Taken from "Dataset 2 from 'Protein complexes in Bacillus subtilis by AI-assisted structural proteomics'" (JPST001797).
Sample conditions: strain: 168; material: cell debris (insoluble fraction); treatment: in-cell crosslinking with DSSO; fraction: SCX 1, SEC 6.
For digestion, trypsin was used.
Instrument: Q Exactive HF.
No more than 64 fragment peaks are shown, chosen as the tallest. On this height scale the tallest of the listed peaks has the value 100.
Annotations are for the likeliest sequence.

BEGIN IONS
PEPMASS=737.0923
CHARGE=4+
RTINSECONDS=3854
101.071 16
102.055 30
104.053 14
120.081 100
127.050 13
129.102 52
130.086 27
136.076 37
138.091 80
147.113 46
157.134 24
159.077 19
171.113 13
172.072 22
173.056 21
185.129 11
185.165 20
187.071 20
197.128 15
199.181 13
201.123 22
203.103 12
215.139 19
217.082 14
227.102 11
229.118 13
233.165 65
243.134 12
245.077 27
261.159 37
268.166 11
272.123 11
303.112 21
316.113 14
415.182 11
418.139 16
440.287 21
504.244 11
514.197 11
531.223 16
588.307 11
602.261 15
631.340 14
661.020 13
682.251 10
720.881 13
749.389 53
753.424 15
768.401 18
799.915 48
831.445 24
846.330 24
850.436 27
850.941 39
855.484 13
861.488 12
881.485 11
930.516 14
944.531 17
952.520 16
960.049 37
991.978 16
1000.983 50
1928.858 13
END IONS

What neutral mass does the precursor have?
Computed: 2944.340 Da. Method: (m/z − 1.00728) × 4.

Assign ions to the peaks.
y1+ +K at 147.113 | y5+ at 631.340 | y6+ +H at 768.401 | y7+ +I at 881.485 | y8+ +A at 952.520 | y12++ at 720.881 | y13++ +G at 749.389 | y14++ +T at 799.915 | y15++ +T at 850.436 | y18++ +GDE at 1000.983 | b2+ +NG at 172.072 | b3+ +M at 303.112 | b4+ +D at 418.139 | b5+ +L at 531.223 | b6+ +A at 602.261 | b8+ +DE at 846.330 | y1-H2O+ at 129.102 | y1-NH3+ at 130.086 | y18-H2O++ at 991.978 | b5-NH3+ at 514.197 | internal VGD at 272.123 | internal ADE at 316.113 | internal DLAD at 415.182 | imm. Q at 101.071 | imm. E at 102.055 | imm. M at 104.053 | y15++ iso1 at 850.941

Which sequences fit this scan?
NGMDLADEVGDETTGDM(+15.99)LLAIHQNIEK
Estimated probability: 99%

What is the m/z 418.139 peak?
m/z 418.139 represents b4+, namely the first 4 residues (NGMD), charge 1+.